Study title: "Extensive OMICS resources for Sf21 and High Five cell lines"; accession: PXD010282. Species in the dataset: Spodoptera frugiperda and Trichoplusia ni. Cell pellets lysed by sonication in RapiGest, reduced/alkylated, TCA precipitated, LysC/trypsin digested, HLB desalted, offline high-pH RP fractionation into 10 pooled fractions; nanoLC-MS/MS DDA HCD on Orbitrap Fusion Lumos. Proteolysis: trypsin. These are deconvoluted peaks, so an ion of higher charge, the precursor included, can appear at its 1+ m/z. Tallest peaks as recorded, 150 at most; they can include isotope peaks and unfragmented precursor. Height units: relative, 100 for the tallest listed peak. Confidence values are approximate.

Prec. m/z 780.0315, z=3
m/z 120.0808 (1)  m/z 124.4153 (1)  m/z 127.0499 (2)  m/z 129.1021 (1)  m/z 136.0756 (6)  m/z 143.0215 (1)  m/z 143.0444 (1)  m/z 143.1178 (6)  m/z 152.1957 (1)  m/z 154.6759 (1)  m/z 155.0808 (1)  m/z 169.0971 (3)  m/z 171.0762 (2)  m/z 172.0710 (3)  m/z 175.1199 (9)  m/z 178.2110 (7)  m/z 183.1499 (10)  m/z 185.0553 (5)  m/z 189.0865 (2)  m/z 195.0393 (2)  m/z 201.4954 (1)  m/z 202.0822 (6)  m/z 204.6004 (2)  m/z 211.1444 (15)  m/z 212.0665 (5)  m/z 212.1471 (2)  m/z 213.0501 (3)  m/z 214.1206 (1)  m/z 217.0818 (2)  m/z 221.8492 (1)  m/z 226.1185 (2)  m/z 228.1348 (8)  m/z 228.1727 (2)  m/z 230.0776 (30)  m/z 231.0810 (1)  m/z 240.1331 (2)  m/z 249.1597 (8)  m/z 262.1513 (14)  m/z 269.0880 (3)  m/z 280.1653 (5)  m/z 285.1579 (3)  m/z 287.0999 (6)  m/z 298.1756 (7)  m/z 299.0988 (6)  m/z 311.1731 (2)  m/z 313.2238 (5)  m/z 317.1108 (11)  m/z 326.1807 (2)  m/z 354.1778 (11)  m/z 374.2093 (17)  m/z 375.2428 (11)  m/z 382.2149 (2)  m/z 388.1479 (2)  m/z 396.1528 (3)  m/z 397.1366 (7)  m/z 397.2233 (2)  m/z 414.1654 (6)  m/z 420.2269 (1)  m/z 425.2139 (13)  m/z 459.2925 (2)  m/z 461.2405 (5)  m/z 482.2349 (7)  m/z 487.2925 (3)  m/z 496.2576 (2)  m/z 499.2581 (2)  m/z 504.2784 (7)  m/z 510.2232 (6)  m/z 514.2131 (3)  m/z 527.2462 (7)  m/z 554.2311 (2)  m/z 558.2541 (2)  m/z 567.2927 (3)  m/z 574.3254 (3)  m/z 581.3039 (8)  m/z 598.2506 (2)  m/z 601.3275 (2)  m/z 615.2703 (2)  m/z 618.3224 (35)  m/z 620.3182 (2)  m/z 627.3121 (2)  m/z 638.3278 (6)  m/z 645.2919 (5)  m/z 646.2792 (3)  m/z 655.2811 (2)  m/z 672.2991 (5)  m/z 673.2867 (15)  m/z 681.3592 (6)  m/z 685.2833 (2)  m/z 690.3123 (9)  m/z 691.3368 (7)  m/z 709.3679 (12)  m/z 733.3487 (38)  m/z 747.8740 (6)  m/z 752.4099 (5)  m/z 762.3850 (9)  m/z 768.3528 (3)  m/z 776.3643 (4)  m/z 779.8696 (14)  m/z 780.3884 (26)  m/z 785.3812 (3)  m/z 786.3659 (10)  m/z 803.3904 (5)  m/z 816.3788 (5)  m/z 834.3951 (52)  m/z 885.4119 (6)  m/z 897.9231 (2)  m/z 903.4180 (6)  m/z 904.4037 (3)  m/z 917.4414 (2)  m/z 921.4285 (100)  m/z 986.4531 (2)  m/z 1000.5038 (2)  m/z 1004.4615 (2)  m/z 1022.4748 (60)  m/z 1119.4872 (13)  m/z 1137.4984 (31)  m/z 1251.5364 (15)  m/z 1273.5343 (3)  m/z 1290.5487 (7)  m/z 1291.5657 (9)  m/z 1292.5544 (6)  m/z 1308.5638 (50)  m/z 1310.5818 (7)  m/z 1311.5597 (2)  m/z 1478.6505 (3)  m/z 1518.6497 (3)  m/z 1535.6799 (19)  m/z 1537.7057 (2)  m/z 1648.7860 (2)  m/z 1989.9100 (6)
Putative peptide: DNSPLYIGGIGNDTSTDNELSR (99%)
Elemental formula: C96H152N28O40 | Theoretical neutral mass: 2337.0721 Da | Precursor error: +0.3 ppm | Share of listed intensity explained: 72% | Bonds covered: 20 of 21 | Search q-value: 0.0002
Assigned peaks: 921.4285 -> y_8, 1022.4748 -> y_9, 834.3951 -> y_7, 1308.5638 -> y_12, 733.3487 -> y_6, 618.3224 -> y_5, 1137.4984 -> y_10, 230.0776 -> b_2, 1535.6799 -> y_15, 374.2093 -> PLY internal, 211.1444 -> PL internal, 673.2867 -> b_6-17, 1251.5364 -> y_11, 262.1513 -> y_2, 1119.4872 -> y_10-18, 317.1108 -> b_3, 375.2428 -> y_3, 183.1499 -> PL-28 internal, 786.3659 -> b_7-17, 175.1199 -> y_1, 690.3123 -> b_6, 228.1348 -> IGG internal, 397.1366 -> b_4-17, 1290.5487 -> y_12-18, 298.1756 -> SPL internal, 527.2462 -> b_5, 504.2784 -> y_4, 903.4180 -> y_8-18, 136.0756 -> immonium Y, 287.0999 -> GND internal, 202.0822 -> a_2, 510.2232 -> b_5-17, 414.1654 -> b_4, 299.0988 -> b_3-18, 803.3904 -> b_7, 461.2405 -> SPLY internal, 816.3788 -> y_7-18, 672.2991 -> b_6-18, 280.1653 -> SPL-18 internal, 212.0665 -> b_2-18, 396.1528 -> b_4-18, 1518.6497 -> y_15-17, 646.2792 -> y_12-17^2+, 904.4037 -> y_8-17, 487.2925 -> PLYI internal, 785.3812 -> b_7-18, 285.1579 -> IGN internal, 768.3528 -> y_15^2+, 172.0710 -> GN internal, 1478.6505 -> y_14, 213.0501 -> b_2-17, 1004.4615 -> y_9-18, 189.0865 -> TS internal, 1648.7860 -> y_16, 217.0818 -> DT internal, 897.9231 -> y_17-17^2+, 212.1471 -> PL internal 13C, 917.4414 -> b_9, 388.1479 -> GNDT internal, 171.0762 -> TS-18 internal, 231.0810 -> b_2 13C